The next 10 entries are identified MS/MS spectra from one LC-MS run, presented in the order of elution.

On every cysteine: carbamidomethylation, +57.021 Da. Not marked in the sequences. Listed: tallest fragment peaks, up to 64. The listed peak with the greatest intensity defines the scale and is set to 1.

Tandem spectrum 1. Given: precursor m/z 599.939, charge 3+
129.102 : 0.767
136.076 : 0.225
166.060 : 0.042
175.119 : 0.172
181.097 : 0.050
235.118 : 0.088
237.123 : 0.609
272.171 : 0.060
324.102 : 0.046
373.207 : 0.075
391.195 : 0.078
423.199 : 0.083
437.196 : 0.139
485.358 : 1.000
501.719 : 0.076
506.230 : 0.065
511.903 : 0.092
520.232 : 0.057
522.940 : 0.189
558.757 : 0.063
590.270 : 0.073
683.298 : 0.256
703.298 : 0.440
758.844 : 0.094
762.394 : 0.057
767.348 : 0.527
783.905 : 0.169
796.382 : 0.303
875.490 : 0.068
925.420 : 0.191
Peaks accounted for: y1+ = 175.119 | y3+ = 391.195 | y4+ = 520.232 | y5+ = 683.298 | y6+ = 796.382 | y7+ = 925.420 | y12++ = 703.298 | y13++ = 767.348 | y13+++ = 511.903 | b8++ = 437.196 | b9++ = 501.719 | y13-NH3++ = 758.844 | a2+ = 237.123 | Y immonium = 136.076
Best hit: TYKGGNDHEIYESER, probability 0.99
Intensity explained: 53%; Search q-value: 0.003; Residues whose order the peaks leave open: T1-Y2, G4-H8, S13-E14

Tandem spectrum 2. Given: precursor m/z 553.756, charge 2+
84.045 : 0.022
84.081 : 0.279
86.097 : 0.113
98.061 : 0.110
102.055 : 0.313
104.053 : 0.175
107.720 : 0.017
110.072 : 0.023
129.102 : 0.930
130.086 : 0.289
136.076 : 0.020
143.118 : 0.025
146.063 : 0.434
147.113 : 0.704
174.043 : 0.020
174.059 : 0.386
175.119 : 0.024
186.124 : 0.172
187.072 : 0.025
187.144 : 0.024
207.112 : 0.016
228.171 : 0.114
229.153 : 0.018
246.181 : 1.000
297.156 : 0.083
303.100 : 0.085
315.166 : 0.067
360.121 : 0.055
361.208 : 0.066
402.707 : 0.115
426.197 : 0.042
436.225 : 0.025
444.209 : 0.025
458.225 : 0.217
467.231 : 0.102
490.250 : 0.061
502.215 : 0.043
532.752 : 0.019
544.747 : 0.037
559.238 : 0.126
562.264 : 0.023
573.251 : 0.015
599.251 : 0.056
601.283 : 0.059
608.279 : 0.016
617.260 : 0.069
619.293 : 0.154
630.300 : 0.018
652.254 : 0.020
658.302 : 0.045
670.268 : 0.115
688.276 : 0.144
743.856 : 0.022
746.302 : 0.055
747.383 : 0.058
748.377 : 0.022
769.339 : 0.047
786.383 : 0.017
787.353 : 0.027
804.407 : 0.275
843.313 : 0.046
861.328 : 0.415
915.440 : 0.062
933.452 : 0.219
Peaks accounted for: y1+ = 147.113 | y2+ = 246.181 | y3+ = 361.208 | y4+ = 490.250 | y5+ = 619.293 | y6+ = 747.383 | y7+ = 804.407 | y7++ = 402.707 | y8+ = 933.452 | y8++ = 467.231 | b1+ = 174.059 | b2+ = 303.100 | b3+ = 360.121 | b5+ = 617.260 | b6+ = 746.302 | b7+ = 861.328 | y1-H2O+ = 129.102 | y1-NH3+ = 130.086 | y2-H2O+ = 228.171 | y2-NH3+ = 229.153 | y5-H2O+ = 601.283 | y8-H2O+ = 915.440 | y8-H2O++ = 458.225 | b5-H2O+ = 599.251 | b7-H2O+ = 843.313 | a1+ = 146.063 | p-H2O++ = 544.747 | internal-GK = 186.124 | internal-EG = 187.072 | internal-EGK-H2O = 297.156 | internal-EGK = 315.166 | internal-EGKE = 444.209 | internal-KEED = 502.215 | E-H2O immonium = 84.045 | K-NH3 immonium = 84.081 | E immonium = 102.055 | M immonium = 104.053
Best hit: [Acetyl]-MEGKEEDVK, probability 0.99
Intensity explained: 87%; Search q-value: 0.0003; Residues whose order the peaks leave open: none

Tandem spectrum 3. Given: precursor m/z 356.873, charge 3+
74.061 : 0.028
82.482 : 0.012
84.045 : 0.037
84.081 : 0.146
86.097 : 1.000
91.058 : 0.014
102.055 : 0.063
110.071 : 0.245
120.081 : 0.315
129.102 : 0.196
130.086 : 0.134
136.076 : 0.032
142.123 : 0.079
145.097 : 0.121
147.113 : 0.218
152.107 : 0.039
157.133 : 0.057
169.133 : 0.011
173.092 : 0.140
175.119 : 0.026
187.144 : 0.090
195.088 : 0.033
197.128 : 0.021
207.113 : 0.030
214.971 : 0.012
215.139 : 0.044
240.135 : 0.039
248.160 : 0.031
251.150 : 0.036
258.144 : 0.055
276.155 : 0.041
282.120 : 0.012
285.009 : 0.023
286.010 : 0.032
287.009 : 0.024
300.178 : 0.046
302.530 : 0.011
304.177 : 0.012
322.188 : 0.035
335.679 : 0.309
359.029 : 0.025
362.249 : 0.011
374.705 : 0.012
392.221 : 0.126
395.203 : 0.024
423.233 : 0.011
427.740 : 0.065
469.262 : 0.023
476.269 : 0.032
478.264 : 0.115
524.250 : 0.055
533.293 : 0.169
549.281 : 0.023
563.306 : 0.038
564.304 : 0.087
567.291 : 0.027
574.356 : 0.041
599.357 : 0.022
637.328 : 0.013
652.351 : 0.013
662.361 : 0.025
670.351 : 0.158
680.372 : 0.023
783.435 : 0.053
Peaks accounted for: y1+ = 147.113 | y1++ = 74.061 | y2+ = 276.155 | y4+ = 476.269 | y5+ = 533.293 | y6+ = 670.351 | y6++ = 335.679 | y7+ = 783.435 | y7++ = 392.221 | y8++ = 427.740 | y9++ = 478.264 | b2+ = 215.139 | b7+ = 680.372 | y1-H2O+ = 129.102 | y1-NH3+ = 130.086 | y2-H2O+ = 258.144 | y9-H2O++ = 469.262 | b2-H2O+ = 197.128 | b7-H2O+ = 662.361 | a2+ = 187.144 | internal-TA-CO = 145.097 | internal-TA = 173.092 | internal-HG = 195.088 | internal-LH = 251.150 | internal-HGS = 282.120 | internal-ALH = 322.188 | internal-LHGS = 395.203 | internal-TALH = 423.233 | E-H2O immonium = 84.045 | K-NH3 immonium = 84.081 | L/I immonium = 86.097 | E immonium = 102.055 | H immonium = 110.071
Best hit: LTALHGSIEK, probability 0.99
Intensity explained: 76%; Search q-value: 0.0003; Residues whose order the peaks leave open: none

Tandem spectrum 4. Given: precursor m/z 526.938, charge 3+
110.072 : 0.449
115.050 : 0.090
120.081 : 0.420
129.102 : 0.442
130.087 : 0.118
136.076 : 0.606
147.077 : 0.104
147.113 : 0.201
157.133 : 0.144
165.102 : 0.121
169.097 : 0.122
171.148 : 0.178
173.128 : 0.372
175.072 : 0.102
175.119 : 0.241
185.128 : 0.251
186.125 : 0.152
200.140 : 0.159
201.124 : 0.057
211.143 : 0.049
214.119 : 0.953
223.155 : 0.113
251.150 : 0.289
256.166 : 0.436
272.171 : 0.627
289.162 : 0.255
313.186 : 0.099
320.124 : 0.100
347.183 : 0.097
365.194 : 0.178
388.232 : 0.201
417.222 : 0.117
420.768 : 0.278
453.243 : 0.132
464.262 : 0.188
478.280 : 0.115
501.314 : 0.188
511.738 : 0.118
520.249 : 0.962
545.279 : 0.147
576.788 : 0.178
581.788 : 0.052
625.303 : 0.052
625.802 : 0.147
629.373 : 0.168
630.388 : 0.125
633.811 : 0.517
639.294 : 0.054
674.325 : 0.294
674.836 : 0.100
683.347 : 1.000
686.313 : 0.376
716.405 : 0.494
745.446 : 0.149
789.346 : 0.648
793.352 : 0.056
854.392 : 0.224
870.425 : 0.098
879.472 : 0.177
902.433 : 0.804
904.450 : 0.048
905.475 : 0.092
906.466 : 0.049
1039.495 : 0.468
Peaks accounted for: y1+ = 175.119 | y3+ = 417.222 | y4+ = 545.279 | y5+ = 674.325 | y6+ = 789.346 | y7+ = 902.433 | y8+ = 1039.495 | y8++ = 520.249 | y11++ = 683.347 | b2+ = 115.050 | b3+ = 214.119 | b9+ = 905.475 | b9++ = 453.243 | b11++ = 581.788 | y8-NH3++ = 511.738 | y11-NH3++ = 674.836 | a3+ = 186.125 | internal-HL-CO = 223.155 | internal-HL = 251.150 | internal-LNVH = 464.262 | H immonium = 110.072
Best hit: GGVLNVHLDEQNQR, probability 0.99
Intensity explained: 45%; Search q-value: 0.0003; Residues whose order the peaks leave open: L4-V6, N12-Q13

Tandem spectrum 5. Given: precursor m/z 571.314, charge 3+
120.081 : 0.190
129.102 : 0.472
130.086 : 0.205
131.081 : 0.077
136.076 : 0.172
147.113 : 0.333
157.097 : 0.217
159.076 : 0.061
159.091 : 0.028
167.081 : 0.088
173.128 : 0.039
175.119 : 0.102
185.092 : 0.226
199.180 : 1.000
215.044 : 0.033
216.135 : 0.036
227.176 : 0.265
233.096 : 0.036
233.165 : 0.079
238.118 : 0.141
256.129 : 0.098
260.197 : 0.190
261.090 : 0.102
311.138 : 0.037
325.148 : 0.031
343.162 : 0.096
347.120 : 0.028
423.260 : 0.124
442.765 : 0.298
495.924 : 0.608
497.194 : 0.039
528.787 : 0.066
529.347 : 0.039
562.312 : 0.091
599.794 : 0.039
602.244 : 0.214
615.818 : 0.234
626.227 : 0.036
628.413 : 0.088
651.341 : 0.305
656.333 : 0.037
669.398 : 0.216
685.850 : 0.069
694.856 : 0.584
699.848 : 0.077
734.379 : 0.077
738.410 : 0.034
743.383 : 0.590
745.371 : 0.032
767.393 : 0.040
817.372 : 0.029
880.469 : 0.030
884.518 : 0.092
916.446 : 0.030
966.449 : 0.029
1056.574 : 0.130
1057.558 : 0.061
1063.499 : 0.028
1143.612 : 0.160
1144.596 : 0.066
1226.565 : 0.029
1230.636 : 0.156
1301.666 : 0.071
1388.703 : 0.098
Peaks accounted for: y1+ = 147.113 | y2+ = 260.197 | y3+ = 423.260 | y5+ = 669.398 | y7+ = 884.518 | y7++ = 442.765 | y9+ = 1056.574 | y9++ = 528.787 | y10+ = 1143.612 | y11+ = 1230.636 | y11++ = 615.818 | y12+ = 1301.666 | y12++ = 651.341 | y13+ = 1388.703 | y13++ = 694.856 | y14++ = 743.383 | y14+++ = 495.924 | b2+ = 227.176 | y1-H2O+ = 129.102 | y1-NH3+ = 130.086 | y13-H2O++ = 685.850 | y14-H2O++ = 734.379 | a2+ = 199.180 | internal-SA-CO = 131.081 | internal-PS-CO = 157.097 | internal-SA = 159.076 | internal-PS-H2O = 167.081 | internal-PS = 185.092 | internal-SK = 216.135 | internal-PSA-H2O = 238.118 | internal-PSA = 256.129 | internal-FY = 311.138 | internal-PSAS = 343.162 | internal-SSGD = 347.120 | F immonium = 120.081 | Y immonium = 136.076
Best hit: LIPSASSGDSKVFYLK, probability 0.99
Intensity explained: 84%; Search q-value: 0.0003; Residues whose order the peaks leave open: G8-D9, S10-K11, V12-F13

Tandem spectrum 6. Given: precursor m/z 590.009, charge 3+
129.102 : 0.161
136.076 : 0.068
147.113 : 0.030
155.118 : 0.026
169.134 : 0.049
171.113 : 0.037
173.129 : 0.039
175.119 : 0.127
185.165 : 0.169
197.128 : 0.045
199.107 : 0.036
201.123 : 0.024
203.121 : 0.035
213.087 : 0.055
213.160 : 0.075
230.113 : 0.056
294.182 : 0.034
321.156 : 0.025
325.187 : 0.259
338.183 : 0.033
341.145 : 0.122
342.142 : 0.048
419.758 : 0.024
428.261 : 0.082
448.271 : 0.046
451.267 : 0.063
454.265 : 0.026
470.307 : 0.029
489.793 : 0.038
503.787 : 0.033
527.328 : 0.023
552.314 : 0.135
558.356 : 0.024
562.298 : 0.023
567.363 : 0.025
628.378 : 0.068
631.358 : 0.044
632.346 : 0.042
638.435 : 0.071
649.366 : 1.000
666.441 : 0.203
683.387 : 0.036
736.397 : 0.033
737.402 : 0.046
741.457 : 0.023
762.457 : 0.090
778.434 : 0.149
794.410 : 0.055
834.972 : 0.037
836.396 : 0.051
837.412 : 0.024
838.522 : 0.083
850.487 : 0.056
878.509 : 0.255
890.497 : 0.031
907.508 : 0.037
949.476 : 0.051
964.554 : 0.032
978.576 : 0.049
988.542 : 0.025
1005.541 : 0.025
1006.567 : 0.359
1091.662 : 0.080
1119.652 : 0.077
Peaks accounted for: y1+ = 175.119 | y2+ = 338.183 | y3+ = 451.267 | y4+ = 552.314 | y5+ = 649.366 | y5++ = 325.187 | y6+ = 762.457 | y8+ = 1005.541 | y13++ = 778.434 | y14++ = 834.972 | b2+ = 213.160 | b4+ = 470.307 | b5+ = 567.363 | b8+ = 878.509 | b9+ = 1006.567 | b9++ = 503.787 | b10+ = 1119.652 | y2-NH3+ = 321.156 | y5-H2O+ = 631.358 | y5-NH3+ = 632.346 | a2+ = 185.165 | a9+ = 978.576 | a10+ = 1091.662 | internal-PV-CO = 169.134 | internal-PT-CO = 171.113 | internal-PV = 197.128 | internal-PT = 199.107 | internal-PD = 213.087 | internal-PVP = 294.182 | internal-PDQ = 341.145 | Y immonium = 136.076
Best hit: VLTRPVPDQLPTIYR, probability 0.99
Intensity explained: 69%; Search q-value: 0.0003; Residues whose order the peaks leave open: T3-R4, V6-P7

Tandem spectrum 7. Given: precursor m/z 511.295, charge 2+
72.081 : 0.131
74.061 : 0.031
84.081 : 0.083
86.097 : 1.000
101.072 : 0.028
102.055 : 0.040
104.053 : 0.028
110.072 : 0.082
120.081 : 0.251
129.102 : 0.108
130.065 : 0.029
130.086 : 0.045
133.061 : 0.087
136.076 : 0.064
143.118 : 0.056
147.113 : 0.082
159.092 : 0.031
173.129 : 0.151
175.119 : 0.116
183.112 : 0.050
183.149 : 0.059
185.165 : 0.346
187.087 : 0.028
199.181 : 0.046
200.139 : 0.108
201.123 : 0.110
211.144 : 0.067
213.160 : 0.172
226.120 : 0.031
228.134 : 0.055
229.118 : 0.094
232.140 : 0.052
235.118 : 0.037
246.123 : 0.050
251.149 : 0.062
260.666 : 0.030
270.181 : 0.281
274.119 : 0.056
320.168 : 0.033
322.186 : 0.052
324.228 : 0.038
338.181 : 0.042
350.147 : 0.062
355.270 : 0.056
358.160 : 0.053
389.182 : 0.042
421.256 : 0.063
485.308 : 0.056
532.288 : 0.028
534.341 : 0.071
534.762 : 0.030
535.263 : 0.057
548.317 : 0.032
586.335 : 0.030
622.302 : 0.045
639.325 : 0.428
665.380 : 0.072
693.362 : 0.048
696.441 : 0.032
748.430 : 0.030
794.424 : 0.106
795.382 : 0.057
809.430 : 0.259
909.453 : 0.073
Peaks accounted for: y1+ = 175.119 | y2+ = 338.181 | y5+ = 639.325 | y5++ = 320.168 | y7+ = 809.430 | b2+ = 213.160 | b3+ = 270.181 | y5-NH3+ = 622.302 | a2+ = 185.165 | internal-IP-CO = 183.149 | internal-IP = 211.144 | V immonium = 72.081 | L/I immonium = 86.097 | F immonium = 120.081 | Y immonium = 136.076
Best hit: IVGIPFGYR, probability 0.95
Intensity explained: 54%; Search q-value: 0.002; Residues whose order the peaks leave open: I1-V2, P5-G7

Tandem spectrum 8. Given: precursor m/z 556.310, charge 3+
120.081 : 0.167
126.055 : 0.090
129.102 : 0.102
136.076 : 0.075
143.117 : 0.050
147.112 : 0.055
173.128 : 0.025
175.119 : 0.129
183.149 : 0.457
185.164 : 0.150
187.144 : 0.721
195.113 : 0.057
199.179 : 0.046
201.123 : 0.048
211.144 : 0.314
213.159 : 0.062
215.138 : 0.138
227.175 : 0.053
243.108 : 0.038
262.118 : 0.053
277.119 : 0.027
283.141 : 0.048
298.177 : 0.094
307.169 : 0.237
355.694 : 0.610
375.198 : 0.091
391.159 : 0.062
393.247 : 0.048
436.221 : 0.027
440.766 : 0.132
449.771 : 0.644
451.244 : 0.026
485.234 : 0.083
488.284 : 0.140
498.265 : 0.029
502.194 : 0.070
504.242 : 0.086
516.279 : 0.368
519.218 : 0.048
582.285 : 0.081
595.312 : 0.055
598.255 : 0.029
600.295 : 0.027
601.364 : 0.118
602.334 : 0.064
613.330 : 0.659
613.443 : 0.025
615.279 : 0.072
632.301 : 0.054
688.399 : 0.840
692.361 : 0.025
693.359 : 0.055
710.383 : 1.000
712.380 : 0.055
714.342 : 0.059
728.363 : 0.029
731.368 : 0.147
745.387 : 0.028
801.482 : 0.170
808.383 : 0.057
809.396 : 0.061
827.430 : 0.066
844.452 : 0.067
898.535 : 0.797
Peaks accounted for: y1+ = 147.112 | y5+ = 516.279 | y6+ = 613.330 | y6++ = 307.169 | y7+ = 710.383 | y7++ = 355.694 | b2+ = 213.159 | b5+ = 602.334 | b6+ = 731.368 | b7+ = 844.452 | y1-H2O+ = 129.102 | y5-H2O+ = 498.265 | y6-H2O+ = 595.312 | y7-H2O+ = 692.361 | y7-NH3+ = 693.359 | b6-NH3+ = 714.342 | b7-NH3+ = 827.430 | a2+ = 185.164 | internal-PGQ = 283.141 | internal-NFE = 391.159 | internal-NFEL = 504.242 | internal-QNFE = 519.218 | F immonium = 120.081
Best hit: LVQNFELLPPPGQSK, probability 0.98
Intensity explained: 41%; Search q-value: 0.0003; Residues whose order the peaks leave open: L1-V2, Q3-F5, P11-S14

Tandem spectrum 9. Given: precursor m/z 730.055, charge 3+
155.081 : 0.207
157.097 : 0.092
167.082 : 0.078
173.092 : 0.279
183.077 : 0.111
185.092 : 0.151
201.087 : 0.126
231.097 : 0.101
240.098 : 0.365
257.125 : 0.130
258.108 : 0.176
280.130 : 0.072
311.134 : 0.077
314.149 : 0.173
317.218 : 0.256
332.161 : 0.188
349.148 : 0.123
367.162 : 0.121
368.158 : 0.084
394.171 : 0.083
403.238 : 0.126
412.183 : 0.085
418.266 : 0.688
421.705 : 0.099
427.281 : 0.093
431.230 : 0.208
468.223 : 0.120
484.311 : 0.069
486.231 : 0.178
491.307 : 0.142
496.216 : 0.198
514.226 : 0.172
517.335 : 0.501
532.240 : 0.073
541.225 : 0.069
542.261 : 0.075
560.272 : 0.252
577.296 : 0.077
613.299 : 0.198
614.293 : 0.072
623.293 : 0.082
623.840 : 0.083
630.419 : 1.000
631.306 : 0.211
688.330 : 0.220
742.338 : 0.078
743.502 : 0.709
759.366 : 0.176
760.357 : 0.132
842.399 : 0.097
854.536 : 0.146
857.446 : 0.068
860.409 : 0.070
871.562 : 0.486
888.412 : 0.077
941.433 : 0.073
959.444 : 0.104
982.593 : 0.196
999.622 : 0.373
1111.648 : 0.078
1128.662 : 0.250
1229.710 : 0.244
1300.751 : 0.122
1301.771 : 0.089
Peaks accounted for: y3+ = 317.218 | y4+ = 418.266 | y5+ = 517.335 | y6+ = 630.419 | y7+ = 743.502 | y8+ = 871.562 | y9+ = 999.622 | y10+ = 1128.662 | y11+ = 1229.710 | y12+ = 1300.751 | b2+ = 201.087 | b5+ = 532.240 | b6+ = 631.306 | b7+ = 760.357 | b8+ = 888.412 | b9+ = 959.444 | y8-NH3+ = 854.536 | y8-H2O++ = 427.281 | y9-NH3+ = 982.593 | y9-H2O++ = 491.307 | b2-H2O+ = 183.077 | b3-H2O+ = 280.130 | b4-H2O+ = 367.162 | b5-H2O+ = 514.226 | b6-H2O+ = 613.299 | b7-H2O+ = 742.338 | b9-H2O+ = 941.433 | a2+ = 173.092 | internal-PS-CO = 157.097 | internal-PS-H2O = 167.082 | internal-PS = 185.092 | internal-TE = 231.097 | internal-EQ-H2O = 240.098 | internal-QQ = 257.125 | internal-EQ = 258.108 | internal-PSF-H2O = 314.149 | internal-PSF = 332.161 | internal-PSFV = 431.230 | internal-PSFVE = 560.272 | internal-PSFVEQ = 688.330
Best hit: EAPSFVEQATEQQILVTGIK, probability 0.99
Intensity explained: 79%; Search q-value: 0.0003; Residues whose order the peaks leave open: E1-A2, P3-F5, G18-K20

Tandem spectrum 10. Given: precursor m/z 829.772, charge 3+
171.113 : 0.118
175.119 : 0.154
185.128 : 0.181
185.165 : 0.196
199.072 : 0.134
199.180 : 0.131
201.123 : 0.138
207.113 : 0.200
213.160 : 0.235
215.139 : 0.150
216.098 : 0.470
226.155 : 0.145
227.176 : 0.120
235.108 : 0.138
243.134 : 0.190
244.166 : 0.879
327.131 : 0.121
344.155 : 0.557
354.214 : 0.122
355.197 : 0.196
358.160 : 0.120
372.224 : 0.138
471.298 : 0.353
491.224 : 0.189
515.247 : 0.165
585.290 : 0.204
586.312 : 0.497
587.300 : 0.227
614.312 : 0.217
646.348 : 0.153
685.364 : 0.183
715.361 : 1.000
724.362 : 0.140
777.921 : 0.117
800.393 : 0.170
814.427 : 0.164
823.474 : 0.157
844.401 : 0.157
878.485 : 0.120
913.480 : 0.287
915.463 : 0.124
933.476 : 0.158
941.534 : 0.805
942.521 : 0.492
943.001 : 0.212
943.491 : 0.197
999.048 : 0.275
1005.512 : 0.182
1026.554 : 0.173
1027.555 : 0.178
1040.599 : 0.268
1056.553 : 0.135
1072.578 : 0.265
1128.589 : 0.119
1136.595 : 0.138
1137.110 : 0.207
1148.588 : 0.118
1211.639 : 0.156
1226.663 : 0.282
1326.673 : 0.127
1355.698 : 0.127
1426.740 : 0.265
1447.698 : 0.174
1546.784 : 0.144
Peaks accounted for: y2+ = 244.166 | y3+ = 372.224 | y4+ = 471.298 | y5+ = 586.312 | y6+ = 715.361 | y8+ = 941.534 | y9+ = 1040.599 | y11+ = 1226.663 | y12+ = 1355.698 | y13+ = 1426.740 | y14++ = 777.921 | y18++ = 999.048 | y19++ = 1072.578 | y20++ = 1136.595 | b2+ = 216.098 | b3+ = 344.155 | b4+ = 491.224 | b8+ = 933.476 | b13+ = 1447.698 | b13++ = 724.362 | b14+ = 1546.784 | y2-H2O+ = 226.155 | y3-H2O+ = 354.214 | y3-NH3+ = 355.197 | b2-NH3+ = 199.072 | b3-NH3+ = 327.131 | b8-H2O+ = 915.463 | internal-VI-CO = 185.165 | internal-IL-CO = 199.180 | internal-SL = 201.123 | internal-VI = 213.160 | internal-LE-CO = 215.139 | internal-IL = 227.176 | internal-LE = 243.134 | internal-LED = 358.160
Best hit: TNQFLESLKAEGEVILEDVQPK, probability 0.99
Intensity explained: 64%; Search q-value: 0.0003; Residues whose order the peaks leave open: T1-N2, L5-L8, G12-E13, P21-K22

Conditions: The protease here was trypsin. Measured on Q Exactive HF.